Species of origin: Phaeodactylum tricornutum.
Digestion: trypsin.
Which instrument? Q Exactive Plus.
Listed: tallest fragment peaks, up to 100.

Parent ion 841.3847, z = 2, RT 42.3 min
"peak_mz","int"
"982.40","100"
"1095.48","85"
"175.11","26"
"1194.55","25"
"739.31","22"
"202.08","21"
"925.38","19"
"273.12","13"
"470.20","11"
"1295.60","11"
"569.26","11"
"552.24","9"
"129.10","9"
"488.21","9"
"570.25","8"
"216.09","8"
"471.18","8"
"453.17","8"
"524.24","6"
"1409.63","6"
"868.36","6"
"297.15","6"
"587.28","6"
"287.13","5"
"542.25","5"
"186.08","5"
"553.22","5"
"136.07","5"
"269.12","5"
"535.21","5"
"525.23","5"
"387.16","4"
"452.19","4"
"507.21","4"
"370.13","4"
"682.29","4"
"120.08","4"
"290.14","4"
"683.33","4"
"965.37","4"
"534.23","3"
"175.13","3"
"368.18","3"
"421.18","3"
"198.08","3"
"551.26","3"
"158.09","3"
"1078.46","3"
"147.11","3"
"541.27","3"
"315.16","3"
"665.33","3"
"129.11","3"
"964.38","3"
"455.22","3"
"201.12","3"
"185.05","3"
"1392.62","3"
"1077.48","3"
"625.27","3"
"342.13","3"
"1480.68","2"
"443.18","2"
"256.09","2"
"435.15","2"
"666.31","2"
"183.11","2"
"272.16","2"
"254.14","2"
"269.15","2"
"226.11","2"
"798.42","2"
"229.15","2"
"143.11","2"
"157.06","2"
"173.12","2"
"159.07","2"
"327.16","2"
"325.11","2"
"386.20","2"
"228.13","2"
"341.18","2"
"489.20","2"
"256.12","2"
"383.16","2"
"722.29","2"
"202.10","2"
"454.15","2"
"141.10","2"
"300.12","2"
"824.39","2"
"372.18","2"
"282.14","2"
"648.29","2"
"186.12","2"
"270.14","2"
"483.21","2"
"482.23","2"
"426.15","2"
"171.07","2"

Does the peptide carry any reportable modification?
Nope.

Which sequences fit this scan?
SNANTVIGGEGGGFMDR (confidence 99%)

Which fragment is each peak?
982.40 → y(10)
1095.48 → y(11)
1194.55 → y(12)
739.31 → y(7)
925.38 → y(9)
273.12 → b(3)
470.20 → b(5)-H2O
1295.60 → y(13)
569.26 → b(6)-H2O
488.21 → b(5)
570.25 → b(6)-NH3
471.18 → b(5)-NH3
1409.63 → y(14)
868.36 → y(8)
297.15 → internal NTV-H2O
587.28 → b(6)
387.16 → b(4)
370.13 → b(4)-NH3
682.29 → y(6)
290.14 → y(2)
683.33 → b(7)-NH3
965.37 → y(10)-NH3
421.18 → y(3)
1078.46 → y(11)-NH3
315.16 → internal NTV
964.38 → y(10)-H2O
1392.62 → b(15)
1077.48 → y(11)-H2O
625.27 → y(5)
1480.68 → y(15)
722.29 → y(7)-NH3

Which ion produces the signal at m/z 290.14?
Assignment for m/z 290.14: y(2), i.e. the last 2 residues (DR), charge 1+.

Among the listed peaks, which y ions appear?
y2, y3, y5, y6, y7, y8, y9, y10, y11, y12, y13, y14 and y15.